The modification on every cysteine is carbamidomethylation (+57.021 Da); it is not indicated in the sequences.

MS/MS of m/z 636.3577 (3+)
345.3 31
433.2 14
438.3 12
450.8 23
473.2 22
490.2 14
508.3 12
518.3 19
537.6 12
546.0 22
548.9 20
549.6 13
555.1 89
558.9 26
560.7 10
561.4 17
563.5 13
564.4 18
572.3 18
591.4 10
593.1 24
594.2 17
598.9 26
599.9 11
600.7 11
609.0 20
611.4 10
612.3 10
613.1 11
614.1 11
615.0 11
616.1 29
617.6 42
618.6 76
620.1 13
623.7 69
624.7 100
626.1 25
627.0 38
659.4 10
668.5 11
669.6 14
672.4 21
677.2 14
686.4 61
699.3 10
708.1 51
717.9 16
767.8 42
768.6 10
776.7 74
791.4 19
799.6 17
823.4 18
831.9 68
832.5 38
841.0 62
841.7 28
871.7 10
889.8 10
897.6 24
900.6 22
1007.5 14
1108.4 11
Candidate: LLEHALNSETLNVKPTK
Est. probability: 0.99
PTMs: none; Share of listed intensity explained: 42%; Bonds covered: 13 of 16; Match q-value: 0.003; Protein match: Actin-like protein ARP8 (ARP8, Q12386); Precursor neutral mass: 1906.051 Da
Marked peaks: 345.3 (y3 +PTK), 473.2 (y4 +K), 572.3 (y5 +V), 686.4 (y6 +N), 799.6 (y7 +L), 900.6 (y8 +T), 450.8 (y8^2), 558.9 (y10^2 +SE), 616.1 (y11^2 +N), 672.4 (y12^2 +L), 708.1 (y13^2 +A), 776.7 (y14^2 +H), 841.0 (y15^2 +E), 897.6 (y16^2 +L), 564.4 (b5), 677.2 (b6 +L), 791.4 (b7 +N), 1007.5 (b9 +SE), 1108.4 (b10 +T), 555.1 (b10^2), 611.4 (b11^2 +L), 668.5 (b12^2 +N), 717.9 (b13^2 +V), 659.4 (b6-H2O or b12-H2O^2)

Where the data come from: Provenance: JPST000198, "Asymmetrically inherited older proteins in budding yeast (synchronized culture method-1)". Species of origin: Saccharomyces cerevisiae. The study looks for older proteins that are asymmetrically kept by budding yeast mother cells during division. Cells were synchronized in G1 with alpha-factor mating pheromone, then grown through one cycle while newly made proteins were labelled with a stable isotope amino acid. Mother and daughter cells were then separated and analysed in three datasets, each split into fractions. Sample conditions: material: daughter cells; treatment: alpha-factor synchronization; time: one cell cycle after G1 release; fraction: fraction 16. Proteolysis was carried out with trypsin. Mass spectrometer: LTQ Orbitrap. MS2 resolution: low (0.5 m/z tolerance).